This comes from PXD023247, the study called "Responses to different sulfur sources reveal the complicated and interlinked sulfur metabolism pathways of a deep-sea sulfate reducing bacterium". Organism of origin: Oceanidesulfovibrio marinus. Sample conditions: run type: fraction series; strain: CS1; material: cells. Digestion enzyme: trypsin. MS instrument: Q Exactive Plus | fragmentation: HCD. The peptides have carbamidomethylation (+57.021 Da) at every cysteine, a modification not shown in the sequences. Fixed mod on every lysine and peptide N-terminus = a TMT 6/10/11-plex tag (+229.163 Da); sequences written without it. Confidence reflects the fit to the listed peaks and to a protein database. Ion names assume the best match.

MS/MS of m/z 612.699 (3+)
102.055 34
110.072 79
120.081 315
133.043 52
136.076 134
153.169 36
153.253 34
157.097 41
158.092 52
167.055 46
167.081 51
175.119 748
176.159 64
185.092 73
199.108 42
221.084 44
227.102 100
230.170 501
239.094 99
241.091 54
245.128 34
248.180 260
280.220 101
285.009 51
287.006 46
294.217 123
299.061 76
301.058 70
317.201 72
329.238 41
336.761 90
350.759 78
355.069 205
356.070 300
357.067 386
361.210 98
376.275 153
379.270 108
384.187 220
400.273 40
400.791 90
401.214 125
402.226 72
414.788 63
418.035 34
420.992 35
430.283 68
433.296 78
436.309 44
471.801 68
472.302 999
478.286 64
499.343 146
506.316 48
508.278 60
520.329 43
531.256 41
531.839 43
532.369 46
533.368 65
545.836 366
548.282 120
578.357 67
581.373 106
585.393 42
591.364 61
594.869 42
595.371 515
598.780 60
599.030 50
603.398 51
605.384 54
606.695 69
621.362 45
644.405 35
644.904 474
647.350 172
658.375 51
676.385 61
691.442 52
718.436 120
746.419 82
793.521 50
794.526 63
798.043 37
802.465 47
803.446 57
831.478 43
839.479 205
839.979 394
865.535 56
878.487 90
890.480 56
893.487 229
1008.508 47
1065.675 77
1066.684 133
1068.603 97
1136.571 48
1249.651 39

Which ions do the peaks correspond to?
  175.119 y1
  401.214 y3
  548.282 y4
  647.350 y5
  746.419 y6
  893.487 y7
  1008.508 y8
  1136.571 y10
  1249.651 y11
  294.217 b1++
  350.759 b2++
  379.270 b3++
  414.788 b4++
  472.302 b5++
  545.836 b6++
  595.371 b7++
  644.904 b8++
  718.436 b9++
  831.478 b11++
  158.092 y1-NH3
  384.187 y3-NH3
  531.256 y4-NH3
  606.695 precursor-H2O+++
  199.108 int PE-CO
  227.102 int PE
  245.128 int FP
  102.055 imm. E
  120.081 imm. F
  230.170 whole tag

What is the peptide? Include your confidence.
KLGADFVVFPER
Match probability: 0.99

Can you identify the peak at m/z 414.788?
m/z 414.788: b4++, the first 4 residues (KLGA), charge 2+.

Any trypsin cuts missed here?
1 missed, following K1.